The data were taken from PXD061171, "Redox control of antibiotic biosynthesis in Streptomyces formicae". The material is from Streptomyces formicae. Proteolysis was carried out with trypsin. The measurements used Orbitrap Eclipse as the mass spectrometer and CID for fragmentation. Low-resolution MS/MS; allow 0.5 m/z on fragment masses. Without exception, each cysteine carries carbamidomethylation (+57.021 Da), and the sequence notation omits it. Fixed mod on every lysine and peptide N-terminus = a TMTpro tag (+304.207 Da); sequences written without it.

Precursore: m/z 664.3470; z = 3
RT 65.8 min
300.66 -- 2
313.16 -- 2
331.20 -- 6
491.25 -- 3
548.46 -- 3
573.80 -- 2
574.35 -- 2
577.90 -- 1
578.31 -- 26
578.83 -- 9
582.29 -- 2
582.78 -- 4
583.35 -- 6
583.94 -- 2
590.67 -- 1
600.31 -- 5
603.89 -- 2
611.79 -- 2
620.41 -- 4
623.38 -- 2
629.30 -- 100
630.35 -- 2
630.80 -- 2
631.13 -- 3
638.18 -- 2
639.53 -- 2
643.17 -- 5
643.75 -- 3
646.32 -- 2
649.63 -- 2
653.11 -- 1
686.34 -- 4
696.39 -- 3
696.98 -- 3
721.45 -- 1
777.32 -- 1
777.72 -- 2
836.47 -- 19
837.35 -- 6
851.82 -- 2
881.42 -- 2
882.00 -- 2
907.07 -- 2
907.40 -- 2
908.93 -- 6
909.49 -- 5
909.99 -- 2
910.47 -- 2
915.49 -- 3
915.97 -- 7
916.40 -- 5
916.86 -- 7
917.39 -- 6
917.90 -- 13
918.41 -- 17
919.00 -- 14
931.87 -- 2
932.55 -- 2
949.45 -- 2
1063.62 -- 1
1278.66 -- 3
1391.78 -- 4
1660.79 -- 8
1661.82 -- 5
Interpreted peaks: 300.66 -> y5(2+) | 331.20 -> y2 | 491.25 -> b1 | 578.31 -> y10(2+) | 582.29 -> y5-H2O | 582.78 -> b7(2+) | 600.31 -> y5 | 620.41 -> b2 | 630.80 -> b8-H2O(2+) | 686.34 -> y12(2+) | 721.45 -> b3 | 836.47 -> b4 | 837.35 -> b4 M+1 | 908.93 -> b13(2+) | 949.45 -> b5 | 1278.66 -> b8 | 1391.78 -> b9 | 1660.79 -> b12 | 1661.82 -> b12 M+1
Suggested sequence: WETDLNTNIPGDRR
How sure: 0.99
Modifications: only the fixed ones | Calculated mass: 1990.0193 Da | Error: -0.1 ppm | Matched intensity: 30% | Bond coverage: 10 of 13 | Protein's organism: Streptomyces formicae | Measured neutral mass: 1990.019 Da | Stretches of unproven order: N6-T7, P10-D12